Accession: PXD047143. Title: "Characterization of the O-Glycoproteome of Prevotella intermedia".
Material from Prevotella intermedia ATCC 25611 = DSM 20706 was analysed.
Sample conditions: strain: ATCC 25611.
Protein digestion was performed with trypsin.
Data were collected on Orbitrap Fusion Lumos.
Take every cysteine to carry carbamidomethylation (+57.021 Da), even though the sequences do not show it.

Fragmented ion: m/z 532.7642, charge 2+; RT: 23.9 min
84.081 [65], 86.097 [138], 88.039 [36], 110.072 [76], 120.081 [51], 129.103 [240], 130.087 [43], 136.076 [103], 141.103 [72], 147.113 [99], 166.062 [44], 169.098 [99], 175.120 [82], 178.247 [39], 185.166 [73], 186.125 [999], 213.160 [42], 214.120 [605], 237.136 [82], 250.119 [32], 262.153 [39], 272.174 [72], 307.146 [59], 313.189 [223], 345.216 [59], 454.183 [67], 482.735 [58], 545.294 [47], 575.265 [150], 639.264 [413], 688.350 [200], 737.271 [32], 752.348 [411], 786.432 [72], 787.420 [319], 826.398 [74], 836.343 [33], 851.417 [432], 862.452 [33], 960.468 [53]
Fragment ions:
147.11 → y1
307.15 → y2
454.18 → y3
639.26 → y5
752.35 → y6
851.42 → y7
214.12 → b2
313.19 → b3
129.10 → y1-18
130.09 → y1-17
575.27 → y5-64
688.35 → y6-64
787.42 → y7-64
186.13 → a2
185.17 → internal VL-28
213.16 → internal VL
84.08 → imm(K-17)
86.10 → imm(L/I)
Putative peptide: NVVLGQM[Oxidation]CK
Conf.: confident, 99%
Close rivals: nothing close
Mods: oxidation on M7; Chemical formula: C43H77N13O14S2; Calculated monoisotopic mass: 1063.5154 Da; Error: -1.5 ppm; Backbone bonds with an ion: 6 of 8; Residues whose order the peaks leave open: N1-V2, G5-Q6